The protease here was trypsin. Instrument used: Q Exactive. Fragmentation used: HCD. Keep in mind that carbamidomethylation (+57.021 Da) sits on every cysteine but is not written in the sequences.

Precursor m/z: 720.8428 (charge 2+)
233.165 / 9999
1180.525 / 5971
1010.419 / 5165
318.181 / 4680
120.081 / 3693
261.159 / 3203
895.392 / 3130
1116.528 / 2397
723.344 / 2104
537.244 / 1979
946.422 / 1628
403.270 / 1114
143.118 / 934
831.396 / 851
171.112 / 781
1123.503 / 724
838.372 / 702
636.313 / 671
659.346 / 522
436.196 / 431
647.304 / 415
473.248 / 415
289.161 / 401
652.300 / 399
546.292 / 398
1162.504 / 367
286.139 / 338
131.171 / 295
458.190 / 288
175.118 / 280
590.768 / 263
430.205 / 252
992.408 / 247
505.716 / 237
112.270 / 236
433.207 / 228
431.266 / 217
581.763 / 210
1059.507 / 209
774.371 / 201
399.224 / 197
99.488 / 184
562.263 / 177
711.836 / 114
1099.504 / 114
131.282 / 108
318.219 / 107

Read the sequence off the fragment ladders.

Since the precursor at m/z 720.8428 has charge 2+, its neutral mass is 1439.671 Da.

y ions: C-terminus first, starting mass water plus a proton (19.018):
y1 175.118: +156.100 = R
y2 289.161: +114.043 = N
y3 436.196: +147.035 = M(+15.99)
y4 537.244: +101.048 = T
y5 636.313: +99.069 = V
y6 723.344: +87.031 = S
y7 838.372: +115.028 = D
y8 895.392: +57.020 = G
y9 1010.419: +115.027 = D
y10 1123.503: +113.084 = L/I
y11 1180.525: +57.022 = G
Last y -> MH+ (whole peptide): 260.15 = a gap consistent with F + L/I

From the N-terminus, the b series, with one proton (1.007) as its origin:
b2 261.159: +260.152 = a gap consistent with F + L/I
b3 318.181: +57.022 = G
b4 431.266: +113.085 = L/I
b5 546.292: +115.026 = D

That gives <260.152>GLDGDSVTM[+15.9949]NR; these steps do not settle the rest. L stands for leucine or isoleucine, which have the same mass.

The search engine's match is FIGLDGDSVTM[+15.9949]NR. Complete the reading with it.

FI weighs 260.152, for the gap of 260.152.
Whole peptide: calculated 1439.671 Da, measured 1439.671.

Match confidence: high, 99%
Identified fragments:
| m/z | ion |
|---|---|
| 233.165 | a2 |
| 1180.525 | y11 |
| 1010.419 | y9 |
| 318.181 | b3 |
| 120.081 | imm. F |
| 261.159 | b2 |
| 895.392 | y8 |
| 1116.528 | y11-CH4SO |
| 723.344 | y6 |
| 537.244 | y4 |
| 946.422 | y9-CH4SO |
| 403.270 | a4 |
| 143.118 | IG-CO internal |
| 831.396 | y8-CH4SO |
| 171.112 | IG internal |
| 1123.503 | y10 |
| 838.372 | y7 |
| 636.313 | y5 |
| 659.346 | y6-CH4SO |
| 436.196 | y3 |
| 647.304 | y12++ |
| 473.248 | y4-CH4SO |
| 289.161 | y2 |
| 546.292 | b5 |
| 1162.504 | y11-H2O |
| 286.139 | GLD internal |
| 175.118 | y1 |
| 590.768 | y11++ |
| 992.408 | y9-H2O |
| 505.716 | y9++ |
| 431.266 | b4 |
| 581.763 | y11-H2O++ |
| 1059.507 | y10-CH4SO |
| 774.371 | y7-CH4SO |
| 399.224 | IGLD internal |
| 711.836 | precursor-H2O++ |